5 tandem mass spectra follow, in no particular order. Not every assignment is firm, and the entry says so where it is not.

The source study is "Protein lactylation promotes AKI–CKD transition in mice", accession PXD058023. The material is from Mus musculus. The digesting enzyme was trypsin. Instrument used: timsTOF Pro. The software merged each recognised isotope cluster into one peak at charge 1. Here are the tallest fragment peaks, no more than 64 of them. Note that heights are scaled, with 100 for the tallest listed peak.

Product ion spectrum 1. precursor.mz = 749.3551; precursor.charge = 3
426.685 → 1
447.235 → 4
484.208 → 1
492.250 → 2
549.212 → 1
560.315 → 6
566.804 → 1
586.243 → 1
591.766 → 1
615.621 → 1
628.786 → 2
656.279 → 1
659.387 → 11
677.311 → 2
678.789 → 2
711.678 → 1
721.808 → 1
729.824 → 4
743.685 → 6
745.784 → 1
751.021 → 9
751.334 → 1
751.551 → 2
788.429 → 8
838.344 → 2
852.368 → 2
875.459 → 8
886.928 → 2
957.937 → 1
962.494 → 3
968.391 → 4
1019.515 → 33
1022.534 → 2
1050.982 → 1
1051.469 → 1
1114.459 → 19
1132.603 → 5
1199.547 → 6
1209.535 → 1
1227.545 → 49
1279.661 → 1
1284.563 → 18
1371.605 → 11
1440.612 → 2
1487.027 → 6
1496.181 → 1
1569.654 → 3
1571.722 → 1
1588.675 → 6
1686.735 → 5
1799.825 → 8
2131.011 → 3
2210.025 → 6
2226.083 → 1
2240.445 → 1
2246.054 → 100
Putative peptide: DPK[Lactyl]HC[Carbamidomethyl]QEFLGSSEVINWK, probability 90%
Fragment matches: y3 at 447.235; b7 2+ at 484.208; b8-NH3 2+ at 549.212; y4 at 560.315; y10 2+ at 566.804; y5 at 659.387; b12 2+ at 729.824; precursor-NH3 3+ at 743.685; y6 at 788.429; b6 at 838.344; internal-PK[Lactyl]HC[Carbamidomethyl]QE at 852.368; y7 at 875.459; y8 at 962.494; y9 at 1019.515; b8 at 1114.459; y10 at 1132.603; a9 at 1199.547; b9-H2O at 1209.535; b9 at 1227.545; y11 at 1279.661; b10 at 1284.563; b11 at 1371.605; b12-H2O at 1440.612; b13-H2O at 1569.654; b14 at 1686.735; b15 at 1799.825; y17 at 2131.011; precursor at 2246.054

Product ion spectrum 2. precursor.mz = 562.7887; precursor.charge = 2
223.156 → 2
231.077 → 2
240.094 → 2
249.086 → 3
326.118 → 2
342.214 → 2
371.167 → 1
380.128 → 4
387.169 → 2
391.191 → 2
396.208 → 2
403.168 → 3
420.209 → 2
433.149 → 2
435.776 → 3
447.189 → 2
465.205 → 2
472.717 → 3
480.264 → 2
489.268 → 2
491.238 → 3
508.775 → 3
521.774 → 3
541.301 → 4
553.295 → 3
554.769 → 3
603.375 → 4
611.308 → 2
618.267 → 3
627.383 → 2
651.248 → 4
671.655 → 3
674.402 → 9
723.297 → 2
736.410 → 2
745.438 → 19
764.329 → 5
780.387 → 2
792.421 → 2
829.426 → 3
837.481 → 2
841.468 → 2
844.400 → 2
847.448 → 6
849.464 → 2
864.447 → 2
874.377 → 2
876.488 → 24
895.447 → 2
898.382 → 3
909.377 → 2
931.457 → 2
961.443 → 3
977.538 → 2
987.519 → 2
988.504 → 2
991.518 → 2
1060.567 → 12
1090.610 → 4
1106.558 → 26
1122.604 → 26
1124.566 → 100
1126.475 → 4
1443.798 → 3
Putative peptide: M[Oxidation]TMAAEIK[hydroxyisobutyryl]K, probability 70%; M[Oxidation]TMAAEIKK[hydroxyisobutyryl], probability 20%
Fragment matches, taking the likeliest candidate: b2-H2O at 231.077; b2 at 249.086; b3 at 380.128; b4-CH4SO at 387.169; b4-H2O at 433.149; y8-H2O 2+ at 480.264; y8 2+ at 489.268; y4 at 603.375; b6 at 651.248; y5 at 674.402; y6 at 745.438; b7 at 764.329; y7 at 876.488; b8-NH3 at 961.443; y8 at 977.538; precursor at 1124.566

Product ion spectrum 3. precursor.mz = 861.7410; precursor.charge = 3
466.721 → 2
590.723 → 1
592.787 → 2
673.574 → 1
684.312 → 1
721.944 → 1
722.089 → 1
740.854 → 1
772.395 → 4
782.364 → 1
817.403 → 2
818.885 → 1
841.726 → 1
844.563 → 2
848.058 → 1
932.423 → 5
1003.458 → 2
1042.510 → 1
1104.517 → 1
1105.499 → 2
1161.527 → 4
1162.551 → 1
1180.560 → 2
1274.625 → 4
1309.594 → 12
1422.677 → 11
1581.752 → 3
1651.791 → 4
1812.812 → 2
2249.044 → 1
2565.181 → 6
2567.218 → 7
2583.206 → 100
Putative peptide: TGVHHYSGNNIELGTAC[Carbamidomethyl]GK[hydroxyisobutyryl]YYR, probability 40%
Fragment matches: y6 2+ at 466.721; y5 at 772.395; b7 at 782.364; b16-H2O 2+ at 817.403; y6 at 932.423; y7 at 1003.458; y8 at 1104.517; y9 at 1161.527; b11-H2O at 1162.551; b11 at 1180.560; y10 at 1274.625; b12 at 1309.594; b13 at 1422.677; b16 at 1651.791; precursor at 2583.206

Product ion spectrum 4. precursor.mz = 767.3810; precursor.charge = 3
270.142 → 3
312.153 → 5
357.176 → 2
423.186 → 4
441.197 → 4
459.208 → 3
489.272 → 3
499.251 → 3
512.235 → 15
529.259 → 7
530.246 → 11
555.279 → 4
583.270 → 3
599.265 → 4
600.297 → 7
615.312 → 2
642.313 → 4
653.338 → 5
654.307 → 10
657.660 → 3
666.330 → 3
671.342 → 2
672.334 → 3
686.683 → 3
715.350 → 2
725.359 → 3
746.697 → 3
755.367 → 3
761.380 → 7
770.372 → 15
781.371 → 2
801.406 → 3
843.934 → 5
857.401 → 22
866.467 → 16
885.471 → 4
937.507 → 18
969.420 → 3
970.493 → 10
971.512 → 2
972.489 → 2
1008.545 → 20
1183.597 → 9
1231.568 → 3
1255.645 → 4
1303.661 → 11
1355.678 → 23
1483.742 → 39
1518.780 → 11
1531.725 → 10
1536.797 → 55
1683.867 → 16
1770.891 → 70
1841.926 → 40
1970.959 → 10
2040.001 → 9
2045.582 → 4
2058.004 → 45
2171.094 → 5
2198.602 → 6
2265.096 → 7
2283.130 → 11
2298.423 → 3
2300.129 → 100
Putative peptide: ELSEASK[Lactyl]QTANVLSGAC[Carbamidomethyl]GLHR, probability 90%
Fragment matches: b3-H2O at 312.153; y6 2+ at 357.176; b4-H2O at 441.197; b4 at 459.208; b5-H2O at 512.235; b5 at 530.246; b6-H2O at 599.265; y5 at 642.313; y18 3+ at 657.660; precursor-H2O 3+ at 761.380; y7 at 770.372; y8 at 857.401; y9 at 970.493; y11 at 1183.597; b11 at 1231.568; y13 at 1355.678; y14 at 1483.742; y15 at 1683.867; y16 at 1770.891; y17 at 1841.926; y18 at 1970.959; y19-H2O at 2040.001; y19 at 2058.004; y20 at 2171.094; precursor at 2300.129

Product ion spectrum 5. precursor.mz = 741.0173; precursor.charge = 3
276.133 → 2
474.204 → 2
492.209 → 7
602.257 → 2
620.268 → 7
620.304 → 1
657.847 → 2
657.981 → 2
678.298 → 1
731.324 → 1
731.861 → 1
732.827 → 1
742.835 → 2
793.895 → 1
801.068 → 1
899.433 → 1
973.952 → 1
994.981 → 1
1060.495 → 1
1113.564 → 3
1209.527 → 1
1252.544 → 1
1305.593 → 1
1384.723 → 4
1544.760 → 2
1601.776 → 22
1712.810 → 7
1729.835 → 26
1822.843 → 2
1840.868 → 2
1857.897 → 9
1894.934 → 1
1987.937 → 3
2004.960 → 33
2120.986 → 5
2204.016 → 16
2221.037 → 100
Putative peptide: TDFQQGC[Carbamidomethyl]AK[Lactyl]TLYHSVHEK, probability 85%
Fragment matches: internal-FQ at 276.133; b4-H2O at 474.204; b4 at 492.209; b5-H2O at 602.257; b5 at 620.268; y7 at 899.433; y17 2+ at 1060.495; y9 at 1113.564; b10 at 1209.527; y11 at 1384.723; y12 at 1544.760; y13 at 1601.776; y14-NH3 at 1712.810; y14 at 1729.835; y15-NH3 at 1840.868; y15 at 1857.897; y16-NH3 at 1987.937; y16 at 2004.960; precursor at 2221.037